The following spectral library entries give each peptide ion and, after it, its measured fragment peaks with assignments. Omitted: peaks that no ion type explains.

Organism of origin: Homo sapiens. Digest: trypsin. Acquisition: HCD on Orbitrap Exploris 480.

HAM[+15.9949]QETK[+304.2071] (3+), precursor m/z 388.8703
<peaks>
	110.071 / 999 imm(H)
	178.572 / 72 b3++
	181.108 / 96 a2+
	209.103 / 541 b2+
	292.140 / 172 b3-CH4SO+
	305.214 / 351 whole tag
	338.127 / 160 b3-H2O+
	356.138 / 240 b3+
	420.198 / 85 b4-CH4SO+
	451.319 / 853 y1+
	484.196 / 242 b4+
	552.366 / 377 y2+
</peaks>
Probability correct: 0.99

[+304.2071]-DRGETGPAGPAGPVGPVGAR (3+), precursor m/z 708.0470
<peaks>
	155.081 / 268 int(GP)
	175.118 / 506 y1+
	226.118 / 192 int(GPA)
	254.149 / 161 int(GPV)
	460.741 / 173 b6++
	499.297 / 248 y5+
	544.785 / 215 b8++
	556.319 / 557 y6+
	573.295 / 507 b9++
	621.821 / 150 b10++
	655.386 / 166 y7+
	657.340 / 383 b11++
	685.851 / 658 b12++
	752.439 / 716 y8+
	783.912 / 182 b14++
	809.461 / 999 y9+
	812.422 / 345 b15++
	851.950 / 454 y19++
	880.498 / 429 y10+
	903.446 / 211 b6-NH3+
	920.473 / 141 b6+
	977.552 / 488 y11+
	1034.572 / 469 y12+
	1060.566 / 222 a8+
	1088.563 / 154 b8+
	1105.610 / 162 y13+
	1145.585 / 308 b9+
	1202.663 / 157 y14+
	1259.688 / 170 y15+
</peaks>
Probability correct: 0.99